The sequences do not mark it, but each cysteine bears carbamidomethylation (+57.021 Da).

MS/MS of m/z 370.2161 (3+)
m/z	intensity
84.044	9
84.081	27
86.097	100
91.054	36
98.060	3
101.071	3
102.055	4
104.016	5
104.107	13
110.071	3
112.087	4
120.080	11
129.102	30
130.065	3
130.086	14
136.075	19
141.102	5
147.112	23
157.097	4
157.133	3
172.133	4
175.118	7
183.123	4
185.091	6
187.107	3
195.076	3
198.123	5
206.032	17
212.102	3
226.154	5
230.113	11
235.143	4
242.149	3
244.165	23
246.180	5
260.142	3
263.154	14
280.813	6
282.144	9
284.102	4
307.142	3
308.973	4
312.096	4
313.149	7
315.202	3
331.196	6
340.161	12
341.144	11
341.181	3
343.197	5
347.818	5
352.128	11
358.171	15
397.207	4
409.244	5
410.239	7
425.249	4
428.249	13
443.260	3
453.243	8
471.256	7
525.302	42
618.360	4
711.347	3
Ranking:
1. QTGAILPPSPK [confident, 99%]
Mods: none; Chemical formula: C50H85N13O15; Calculated monoisotopic mass: 1107.6288 Da; Intensity explained: 64%; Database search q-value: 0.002; Species: Mus musculus; Measured neutral mass: 1107.626 Da; Order not fixed by the main ion series: Q1-T2, G3-A4
Interpreted peaks: 84.044 = immonium Q-NH3 | 84.081 = immonium K-NH3 | 86.097 = immonium L/I | 101.071 = a1 | 129.102 = y1-H2O | 130.086 = y1-NH3 | 147.112 = y1 | 157.097 = y3-H2O^2 | 185.091 = int. PS | 212.102 = b2-H2O | 226.154 = y2-H2O | 230.113 = b2 | 242.149 = int. GAI | 244.165 = y2 | 263.154 = y5^2 | 282.144 = int. PPS | 331.196 = y3 | 340.161 = b4-H2O | 341.144 = b4-NH3 | 343.197 = int. TGAI | 358.171 = b4 | 410.239 = y4-H2O | 428.249 = y4 | 443.260 = a5 | 453.243 = b5-H2O | 471.256 = b5 | 525.302 = y5

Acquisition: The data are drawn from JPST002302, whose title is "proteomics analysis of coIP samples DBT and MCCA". This one is from Mus musculus. Sample conditions: genotype: wild type; treatment: anti-DBT antibody pull-down. Cleaved with trypsin. Data were collected with HCD fragmentation on Q Exactive.